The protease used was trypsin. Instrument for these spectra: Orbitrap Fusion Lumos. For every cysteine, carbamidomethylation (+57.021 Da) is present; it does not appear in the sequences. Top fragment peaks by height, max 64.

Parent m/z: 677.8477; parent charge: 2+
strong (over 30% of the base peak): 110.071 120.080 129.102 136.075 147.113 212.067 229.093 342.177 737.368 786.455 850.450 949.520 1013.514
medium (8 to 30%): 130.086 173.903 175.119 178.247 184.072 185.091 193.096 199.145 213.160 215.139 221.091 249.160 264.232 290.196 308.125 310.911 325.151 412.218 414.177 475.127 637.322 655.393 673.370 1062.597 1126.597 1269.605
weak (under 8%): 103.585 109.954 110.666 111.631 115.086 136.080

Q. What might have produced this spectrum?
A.
- NNLYLGCM(+15.99)IIK [near certain]

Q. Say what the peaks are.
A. 129.102 y1-H2O, 130.086 y1-NH3, 136.075 imm Y, 147.113 y1, 212.067 b2-NH3, 229.093 b2, 325.151 b3-NH3, 342.177 b3, 673.370 y6-CH4SO, 737.368 y6, 786.455 y7-CH4SO, 850.450 y7, 949.520 y8-CH4SO, 1013.514 y8, 1062.597 y9-CH4SO, 1126.597 y9

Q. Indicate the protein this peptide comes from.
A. Phosphate acetyltransferase (pta, A0A2A6EL80), residues 105 to 115; the same sequence is also encoded elsewhere (other genes: 1).